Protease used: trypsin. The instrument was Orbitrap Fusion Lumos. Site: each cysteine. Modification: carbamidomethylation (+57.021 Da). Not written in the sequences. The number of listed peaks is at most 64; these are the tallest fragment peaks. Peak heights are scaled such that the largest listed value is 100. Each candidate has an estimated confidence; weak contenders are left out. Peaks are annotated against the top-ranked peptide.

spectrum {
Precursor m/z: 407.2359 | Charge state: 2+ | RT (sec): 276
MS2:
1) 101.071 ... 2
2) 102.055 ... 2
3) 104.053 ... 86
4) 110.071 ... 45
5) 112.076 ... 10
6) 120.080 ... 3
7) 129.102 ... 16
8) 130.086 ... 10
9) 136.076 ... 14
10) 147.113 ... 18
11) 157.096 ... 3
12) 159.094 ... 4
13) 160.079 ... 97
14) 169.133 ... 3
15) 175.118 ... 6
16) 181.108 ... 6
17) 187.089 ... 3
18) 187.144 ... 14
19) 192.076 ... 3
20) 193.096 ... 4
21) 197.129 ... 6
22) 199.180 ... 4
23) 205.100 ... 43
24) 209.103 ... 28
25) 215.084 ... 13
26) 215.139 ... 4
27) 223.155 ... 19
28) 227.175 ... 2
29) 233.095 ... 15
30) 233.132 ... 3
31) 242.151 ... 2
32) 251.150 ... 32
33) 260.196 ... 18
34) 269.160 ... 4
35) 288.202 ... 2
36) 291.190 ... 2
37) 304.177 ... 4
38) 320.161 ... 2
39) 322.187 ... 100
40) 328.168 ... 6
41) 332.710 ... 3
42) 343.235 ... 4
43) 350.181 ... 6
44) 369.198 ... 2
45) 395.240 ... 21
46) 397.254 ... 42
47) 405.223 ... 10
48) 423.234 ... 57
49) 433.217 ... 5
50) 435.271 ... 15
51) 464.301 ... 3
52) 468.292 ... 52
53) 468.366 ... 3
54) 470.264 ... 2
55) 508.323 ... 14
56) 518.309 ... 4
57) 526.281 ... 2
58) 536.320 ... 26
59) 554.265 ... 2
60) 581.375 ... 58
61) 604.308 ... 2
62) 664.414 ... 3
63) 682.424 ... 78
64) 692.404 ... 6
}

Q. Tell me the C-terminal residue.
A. The residue is lysine (K).

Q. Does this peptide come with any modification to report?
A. Modifications to report: none.

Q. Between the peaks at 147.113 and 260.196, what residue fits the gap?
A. That is a gap of 113.083, so it matches leucine or isoleucine (L/I) (residue mass 113.084).

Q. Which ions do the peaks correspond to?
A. 147.113 (y1), 260.196 (y2), 397.254 (y3), 468.292 (y4), 581.375 (y5), 291.190 (y5^2+), 682.424 (y6), 233.095 (b2), 129.102 (y1-18), 130.086 (y1-17), 664.414 (y6-18), 332.710 (y6-18^2+), 215.084 (b2-18), 328.168 (b3-18), 205.100 (a2), 181.108 (int(AH-28)), 187.144 (int(TL-28)), 197.129 (int(TL-18)), 209.103 (int(AH)), 215.139 (int(TL)), 223.155 (int(HI-28)), 251.150 (int(HI)), 322.187 (int(LAH)), 423.234 (int(TLAH)), 435.271 (int(LAHI)), 104.053 (Imm-M), 110.071 (Imm-H)

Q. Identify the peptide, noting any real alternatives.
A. MTLAHIK (confidence 0.99)